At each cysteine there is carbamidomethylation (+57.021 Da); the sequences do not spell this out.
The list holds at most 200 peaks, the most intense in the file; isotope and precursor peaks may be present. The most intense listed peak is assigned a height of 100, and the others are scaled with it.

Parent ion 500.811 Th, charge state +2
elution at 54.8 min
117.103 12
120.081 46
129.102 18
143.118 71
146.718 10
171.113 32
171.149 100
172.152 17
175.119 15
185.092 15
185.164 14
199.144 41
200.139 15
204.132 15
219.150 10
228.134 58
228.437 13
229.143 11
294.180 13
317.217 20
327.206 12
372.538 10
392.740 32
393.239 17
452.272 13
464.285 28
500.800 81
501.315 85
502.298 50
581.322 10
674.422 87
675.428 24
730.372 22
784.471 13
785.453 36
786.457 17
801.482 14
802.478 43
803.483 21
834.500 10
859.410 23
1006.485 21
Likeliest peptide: VVQPIFLGK, probability 0.99
Modifications: none; Molecular formula: C49H81N11O11; Share of listed intensity explained: 58%; Protein: ATP-binding cassette subfamily C member 4 (Abcc4, F1M3J4); Protein's organism: Rattus norvegicus; Neutral mass: 999.607 Da
Assignments: 120.081 is imm. F, 129.102 is y1-H2O, 143.118 is internal-LG-CO, 171.113 is internal-LG, 171.149 is a2, 172.152 is a2 isotope, 199.144 is b2, 200.139 is internal-VQ-CO, 204.132 is y2, 228.134 is internal-VQ, 317.217 is y3, 327.206 is b3, 464.285 is y4, 674.422 is y6, 675.428 is y6 isotope, 785.453 is y7-NH3, 786.457 is y7-NH3 isotope, 802.478 is y7, 803.483 is y7 isotope

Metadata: Taxon: Rattus norvegicus. Sample conditions: material: decellularized polycaprolactone fiber reinforced biotube. Enzymatic digestion was performed using trypsin. Acquisition: HCD on Orbitrap Fusion.